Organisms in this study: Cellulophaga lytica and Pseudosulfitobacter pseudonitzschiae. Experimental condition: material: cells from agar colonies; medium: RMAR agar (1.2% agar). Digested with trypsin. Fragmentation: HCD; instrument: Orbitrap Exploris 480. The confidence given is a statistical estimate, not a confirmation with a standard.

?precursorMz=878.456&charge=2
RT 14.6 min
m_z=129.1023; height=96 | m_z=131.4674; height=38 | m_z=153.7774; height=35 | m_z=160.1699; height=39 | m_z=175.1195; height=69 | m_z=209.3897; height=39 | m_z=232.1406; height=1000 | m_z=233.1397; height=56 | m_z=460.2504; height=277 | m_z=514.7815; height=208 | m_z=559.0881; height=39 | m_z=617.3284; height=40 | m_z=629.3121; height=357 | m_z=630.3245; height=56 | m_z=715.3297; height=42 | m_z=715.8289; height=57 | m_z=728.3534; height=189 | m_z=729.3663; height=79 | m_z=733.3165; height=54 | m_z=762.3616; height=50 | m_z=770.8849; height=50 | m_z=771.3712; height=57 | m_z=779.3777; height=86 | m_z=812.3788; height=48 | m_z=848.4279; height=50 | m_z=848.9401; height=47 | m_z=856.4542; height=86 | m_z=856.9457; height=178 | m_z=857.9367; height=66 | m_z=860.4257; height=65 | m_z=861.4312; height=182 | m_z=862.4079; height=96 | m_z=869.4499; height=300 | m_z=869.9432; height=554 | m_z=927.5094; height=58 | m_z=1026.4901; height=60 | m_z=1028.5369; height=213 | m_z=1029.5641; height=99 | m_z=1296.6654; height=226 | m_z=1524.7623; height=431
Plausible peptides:
  VVKGDNDTPRVDIDGR, 99%
Theoretical neutral mass: 1754.8911 Da
Bonds covered: 8 of 15
Protein match: Chaperone protein DnaK (dnaK, F0RAD4)
Protein positions: 91-106
Order not fixed by the main ion series: G4-D5, N6-D7, P9-D12, I13-D14
Marked peaks: y1 (175.1195); y2 (232.1406); y4 (460.2504); y9 2+ (514.7815); y11 2+ (629.3121); y13 2+ (715.3297); y13 2+ isotope (715.8289); b7 (728.3534); y14-NH3 2+ (770.8849); y14 2+ (779.3777); b8-NH3 (812.3788); parent-H2O 2+ (869.4499); parent-NH3 2+ (869.9432); y8 (927.5094); y9 (1028.5369); b12 (1296.6654); b14 (1524.7623)